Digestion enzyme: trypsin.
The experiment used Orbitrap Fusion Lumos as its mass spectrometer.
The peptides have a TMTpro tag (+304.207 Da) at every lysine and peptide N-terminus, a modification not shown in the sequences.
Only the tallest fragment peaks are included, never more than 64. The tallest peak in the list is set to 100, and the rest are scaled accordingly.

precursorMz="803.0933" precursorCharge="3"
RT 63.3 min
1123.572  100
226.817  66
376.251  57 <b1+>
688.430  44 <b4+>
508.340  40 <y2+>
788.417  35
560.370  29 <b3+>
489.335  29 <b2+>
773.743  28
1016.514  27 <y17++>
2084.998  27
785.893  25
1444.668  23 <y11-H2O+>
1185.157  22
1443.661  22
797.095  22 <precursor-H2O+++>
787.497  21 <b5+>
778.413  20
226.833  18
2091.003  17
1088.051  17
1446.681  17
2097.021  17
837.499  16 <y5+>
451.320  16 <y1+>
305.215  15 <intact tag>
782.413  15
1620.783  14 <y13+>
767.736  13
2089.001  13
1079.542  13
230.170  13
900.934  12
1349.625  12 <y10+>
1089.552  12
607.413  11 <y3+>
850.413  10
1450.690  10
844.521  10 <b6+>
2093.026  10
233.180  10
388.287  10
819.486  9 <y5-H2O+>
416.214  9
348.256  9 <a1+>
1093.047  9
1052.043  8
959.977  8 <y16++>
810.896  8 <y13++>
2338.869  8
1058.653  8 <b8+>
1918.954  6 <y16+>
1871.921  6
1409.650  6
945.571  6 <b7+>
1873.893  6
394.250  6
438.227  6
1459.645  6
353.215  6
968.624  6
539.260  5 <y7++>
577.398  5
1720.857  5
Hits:
1. AIAQVGTISANSDETVGK + a calcium ion in place of two protons (+37.947 Da) (site open), 90%
Measured neutral mass: 2406.258 Da